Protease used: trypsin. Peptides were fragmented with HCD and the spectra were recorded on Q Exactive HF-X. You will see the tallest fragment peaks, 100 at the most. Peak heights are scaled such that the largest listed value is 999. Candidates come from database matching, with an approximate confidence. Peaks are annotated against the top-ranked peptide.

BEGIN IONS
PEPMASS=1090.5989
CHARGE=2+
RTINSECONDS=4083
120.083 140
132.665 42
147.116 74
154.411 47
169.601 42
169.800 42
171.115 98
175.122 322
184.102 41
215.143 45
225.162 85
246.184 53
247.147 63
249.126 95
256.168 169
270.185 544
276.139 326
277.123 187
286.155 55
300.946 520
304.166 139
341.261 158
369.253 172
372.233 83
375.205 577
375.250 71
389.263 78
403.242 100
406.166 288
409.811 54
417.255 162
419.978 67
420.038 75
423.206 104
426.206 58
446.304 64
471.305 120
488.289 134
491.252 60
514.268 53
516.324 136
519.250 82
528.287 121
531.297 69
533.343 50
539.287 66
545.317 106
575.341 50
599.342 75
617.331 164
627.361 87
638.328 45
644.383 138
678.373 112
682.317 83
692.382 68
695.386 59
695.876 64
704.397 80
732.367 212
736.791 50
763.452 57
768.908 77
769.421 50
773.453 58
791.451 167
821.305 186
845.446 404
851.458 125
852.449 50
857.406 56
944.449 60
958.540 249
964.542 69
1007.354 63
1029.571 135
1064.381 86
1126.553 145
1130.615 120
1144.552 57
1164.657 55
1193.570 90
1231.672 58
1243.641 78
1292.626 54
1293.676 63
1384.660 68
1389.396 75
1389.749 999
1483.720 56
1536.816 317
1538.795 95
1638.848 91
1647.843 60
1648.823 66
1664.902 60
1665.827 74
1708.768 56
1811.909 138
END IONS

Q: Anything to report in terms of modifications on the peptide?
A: Nope.

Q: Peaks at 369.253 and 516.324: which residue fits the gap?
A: That is a gap of 147.071, so it matches phenylalanine (F) (residue mass 147.068).

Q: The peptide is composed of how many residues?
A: 19 amino acid residues.

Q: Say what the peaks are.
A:
y1 147.12
y2 246.18
y4 446.30
y5 575.34
y6 704.40
y7 851.46
y8 964.54
y12 1389.75
y12²⁺ 695.39
y13 1536.82
y13²⁺ 768.91
y14 1664.90
y15 1811.91
b2 171.12
b3 270.19
b4 369.25
b5 516.32
b6 644.38
b7 791.45
y11-NH3²⁺ 638.33
y14-NH3 1647.84
b6-NH3 627.36
b7-H2O 773.45
a4 341.26
internal GVV 256.17
internal VFQ 375.21
internal FEE 406.17
internal FQF 423.21
internal PEAQ 426.21
internal LFEE 519.25
internal PEAQL 539.29
immonium F 120.08

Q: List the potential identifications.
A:
1) IGVVFQFPEAQLFEETVVK | 0.99

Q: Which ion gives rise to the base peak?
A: mz=1389.749; ion=y12; description=the last 12 residues (PEAQLFEETVVK), charge 1+

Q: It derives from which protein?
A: Energy-coupling factor transporter ATP-binding protein EcfA2 (ecfAB, A0A1D2KUS5, Brochothrix thermosphacta), residues 87 to 105.